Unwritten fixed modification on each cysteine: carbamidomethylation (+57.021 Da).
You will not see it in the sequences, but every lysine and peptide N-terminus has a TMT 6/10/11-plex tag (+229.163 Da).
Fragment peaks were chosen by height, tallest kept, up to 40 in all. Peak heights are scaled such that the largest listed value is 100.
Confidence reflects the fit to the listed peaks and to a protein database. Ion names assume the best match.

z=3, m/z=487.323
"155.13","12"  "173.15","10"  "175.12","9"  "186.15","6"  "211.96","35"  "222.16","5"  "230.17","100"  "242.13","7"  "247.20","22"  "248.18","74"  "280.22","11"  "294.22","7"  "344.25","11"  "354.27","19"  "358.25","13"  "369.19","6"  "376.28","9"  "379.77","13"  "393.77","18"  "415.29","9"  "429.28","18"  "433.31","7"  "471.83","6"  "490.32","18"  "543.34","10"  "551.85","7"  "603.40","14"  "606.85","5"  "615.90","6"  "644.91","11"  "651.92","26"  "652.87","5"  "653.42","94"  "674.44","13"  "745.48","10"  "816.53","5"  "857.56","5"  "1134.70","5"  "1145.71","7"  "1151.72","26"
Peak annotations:
- 230.17: intact tag
- 294.22: b1++
- 358.25: b2++
- 376.28: y1+
- 393.77: b3++
- 429.28: b4++
- 490.32: y2+
- 603.40: y3+
- 674.44: y4+
- 745.48: y5+
- 857.56: b4+
Call: KQAALNK [99%]
Mods: only the fixed ones; Molecular formula: C57[13C]12H121N14[15N]3O16; Monoisotopic mass: 1458.9491 Da; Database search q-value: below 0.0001; Species: Synechococcus elongatus; Order not fixed by the main ion series: none

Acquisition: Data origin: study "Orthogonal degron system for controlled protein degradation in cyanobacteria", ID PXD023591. Sample: Synechococcus elongatus PCC 7942 = FACHB-805. Proteolysis: trypsin.